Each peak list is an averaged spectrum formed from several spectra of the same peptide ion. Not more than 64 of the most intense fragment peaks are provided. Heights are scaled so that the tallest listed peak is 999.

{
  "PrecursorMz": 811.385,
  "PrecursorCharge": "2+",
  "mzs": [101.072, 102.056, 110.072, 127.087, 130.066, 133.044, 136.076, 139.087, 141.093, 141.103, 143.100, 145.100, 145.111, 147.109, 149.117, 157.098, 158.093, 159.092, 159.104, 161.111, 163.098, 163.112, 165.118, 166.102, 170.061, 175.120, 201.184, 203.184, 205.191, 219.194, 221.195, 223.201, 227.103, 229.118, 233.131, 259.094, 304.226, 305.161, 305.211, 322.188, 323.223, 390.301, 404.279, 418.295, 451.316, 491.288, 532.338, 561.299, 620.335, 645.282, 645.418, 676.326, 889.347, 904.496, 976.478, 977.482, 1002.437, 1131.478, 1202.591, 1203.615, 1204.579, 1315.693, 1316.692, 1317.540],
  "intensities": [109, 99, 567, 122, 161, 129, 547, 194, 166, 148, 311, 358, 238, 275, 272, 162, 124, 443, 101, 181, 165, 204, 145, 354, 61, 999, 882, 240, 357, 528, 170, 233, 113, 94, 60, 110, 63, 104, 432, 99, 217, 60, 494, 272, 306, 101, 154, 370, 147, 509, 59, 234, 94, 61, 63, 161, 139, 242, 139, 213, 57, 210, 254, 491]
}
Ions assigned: 102.056 = immonium E; 133.044 = immonium C(cam); 136.076 = immonium Y; 158.093 = y1-NH3+; 159.092 = immonium W; 175.120 = y1+; 305.161 = y2-NH3+; 305.211 = tag ion; 322.188 = y2+; 491.288 = b1+; 620.335 = b2+; 645.282 = y4+; 889.347 = y6+; 977.482 = b5+; 1002.437 = y7+; 1131.478 = y8+
Leading candidate: [iTRAQ8plex]-WELEDYC[Carbamidomethyl]FR
Chance of being right: 0.99
Theoretical neutral mass: 1620.7549 Da; Backbone bonds with an ion: 6 of 8

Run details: The sample under study is from Escherichia coli. How were the ions fragmented? By HCD.